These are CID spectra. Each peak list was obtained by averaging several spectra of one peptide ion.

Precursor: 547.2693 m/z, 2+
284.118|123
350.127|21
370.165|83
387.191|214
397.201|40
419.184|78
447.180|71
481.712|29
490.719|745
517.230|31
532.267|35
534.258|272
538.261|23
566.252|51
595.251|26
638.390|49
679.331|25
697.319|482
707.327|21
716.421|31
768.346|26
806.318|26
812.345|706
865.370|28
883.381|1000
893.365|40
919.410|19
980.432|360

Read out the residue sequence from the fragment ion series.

With a charge of 2+, the precursor at m/z 547.2693 amounts to 1092.524 Da as a neutral molecule.

Reading the y ions from the C-terminus, with water plus a proton (19.018) as the start:
y(n) 387.191: +368.173 = residues not identified by this step
y(n) 534.258: +147.067 = F
y(n) 697.319: +163.061 = Y
y(n) 812.345: +115.026 = D
y(n) 883.381: +71.036 = A
y(n) 980.432: +97.051 = P
Gap between the last y ion and the whole peptide (MH+): 113.10 = L/I

For the b series, read from the N-terminus and start from a proton (1.007):
b(n) 397.201: +396.194 = residues not identified by this step
b(n) 707.327: +310.126 = a gap that fits F + Y (order open)
b(n) 919.410: +212.083 = a gap that fits D + P (order open)
What is left from the last b ion to MH+ less water: 156.11 = R

Putting the steps together: LPADYF[212.083 Da]R. This is not a full sequence. Mass does not tell L from I, so L stands for either.

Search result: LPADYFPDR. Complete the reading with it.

212.083 Da is PD, whose residues add up to 212.080.
Calculated mass 1092.524 Da; observed 1092.524 Da.

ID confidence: 99%
Assignments:
284.118 internal PAD
350.127 internal ADY
370.165 y3-17
387.191 y3
397.201 b4
447.180 internal PADY
481.712 y8-18^2+
490.719 y8^2+
517.230 y4-17
534.258 y4
538.261 parent-18^2+
679.331 a6
697.319 y5
707.327 b6
812.345 y6
865.370 y7-18
883.381 y7
919.410 b8
980.432 y8